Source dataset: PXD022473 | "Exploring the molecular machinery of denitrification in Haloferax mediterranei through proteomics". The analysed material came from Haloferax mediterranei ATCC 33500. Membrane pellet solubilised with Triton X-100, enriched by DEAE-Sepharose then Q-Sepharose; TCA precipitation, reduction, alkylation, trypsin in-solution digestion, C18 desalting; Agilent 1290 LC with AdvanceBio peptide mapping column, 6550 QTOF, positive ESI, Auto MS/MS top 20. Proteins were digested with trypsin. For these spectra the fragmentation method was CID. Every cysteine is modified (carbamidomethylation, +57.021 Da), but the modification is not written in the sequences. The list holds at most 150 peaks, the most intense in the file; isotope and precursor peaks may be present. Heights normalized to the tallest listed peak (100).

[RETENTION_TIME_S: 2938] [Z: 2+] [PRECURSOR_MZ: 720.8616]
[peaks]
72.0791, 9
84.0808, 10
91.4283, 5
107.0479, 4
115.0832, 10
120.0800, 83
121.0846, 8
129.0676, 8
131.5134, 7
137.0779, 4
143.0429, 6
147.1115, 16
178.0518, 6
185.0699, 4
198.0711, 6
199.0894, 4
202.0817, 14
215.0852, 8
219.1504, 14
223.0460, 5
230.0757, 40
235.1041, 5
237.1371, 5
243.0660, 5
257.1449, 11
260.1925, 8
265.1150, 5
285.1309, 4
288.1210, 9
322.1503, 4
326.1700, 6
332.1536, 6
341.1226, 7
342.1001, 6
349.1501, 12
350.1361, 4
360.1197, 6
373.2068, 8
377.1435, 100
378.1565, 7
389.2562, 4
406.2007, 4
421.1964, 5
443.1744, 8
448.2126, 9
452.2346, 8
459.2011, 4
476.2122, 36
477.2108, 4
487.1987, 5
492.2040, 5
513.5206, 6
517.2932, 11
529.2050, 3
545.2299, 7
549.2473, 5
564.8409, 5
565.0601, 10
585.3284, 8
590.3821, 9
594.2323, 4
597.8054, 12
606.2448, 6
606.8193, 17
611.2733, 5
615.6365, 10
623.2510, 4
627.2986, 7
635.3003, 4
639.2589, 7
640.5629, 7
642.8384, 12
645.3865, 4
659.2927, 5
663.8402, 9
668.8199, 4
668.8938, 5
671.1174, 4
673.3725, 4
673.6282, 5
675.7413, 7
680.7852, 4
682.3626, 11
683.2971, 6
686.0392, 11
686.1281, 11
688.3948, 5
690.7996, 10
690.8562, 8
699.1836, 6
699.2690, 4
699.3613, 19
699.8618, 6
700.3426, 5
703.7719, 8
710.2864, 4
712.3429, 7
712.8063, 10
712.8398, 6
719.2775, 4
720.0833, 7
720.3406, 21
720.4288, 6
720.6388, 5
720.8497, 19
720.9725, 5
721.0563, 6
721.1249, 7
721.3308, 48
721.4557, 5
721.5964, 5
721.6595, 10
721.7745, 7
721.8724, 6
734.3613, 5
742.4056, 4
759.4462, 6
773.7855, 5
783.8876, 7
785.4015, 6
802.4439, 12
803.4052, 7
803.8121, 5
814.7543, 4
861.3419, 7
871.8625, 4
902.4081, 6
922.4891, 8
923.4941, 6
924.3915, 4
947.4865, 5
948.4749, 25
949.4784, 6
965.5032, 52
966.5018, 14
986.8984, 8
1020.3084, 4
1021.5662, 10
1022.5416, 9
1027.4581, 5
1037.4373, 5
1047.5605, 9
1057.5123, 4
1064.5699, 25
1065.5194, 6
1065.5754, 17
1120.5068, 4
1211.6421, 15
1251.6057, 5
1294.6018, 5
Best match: NDFVYNK[+43.0058]EQLK
Certainty: 85%
Other contenders: n/a
Modifications: carbamylation on K7
Chemical formula: C64H97N17O21
Monoisotopic mass: 1439.7045 Da
Precursor mass error: +2.9 ppm
Matched intensity: 41%
Protein match: (4Fe-4S)-binding protein (nuoI, I3R388)
What each peak is: 72.0791 -> immonium V | 84.0808 -> immonium K-NH3 | 120.0800 -> immonium F | 121.0846 -> immonium F M+1 | 147.1115 -> y1 | 202.0817 -> a2 | 230.0757 -> b2 | 260.1925 -> y2 | 349.1501 -> a3 | 360.1197 -> b3-NH3 | 377.1435 -> b3 | 476.2122 -> b4 | 477.2108 -> b4 M+1 | 517.2932 -> y4 | 597.8054 -> y9-NH3^2 | 663.8402 -> y10^2 | 688.3948 -> y5 | 712.3429 -> p-NH3^2 | 712.8398 -> p-NH3^2 M+1 | 785.4015 -> y6-NH3 | 802.4439 -> y6 | 947.4865 -> y7-H2O | 948.4749 -> y7-NH3 | 949.4784 -> y7-NH3 M+1 | 965.5032 -> y7 | 966.5018 -> y7 M+1 | 1047.5605 -> y8-NH3 | 1064.5699 -> y8 | 1065.5754 -> y8 M+1 | 1211.6421 -> y9 | 1294.6018 -> b10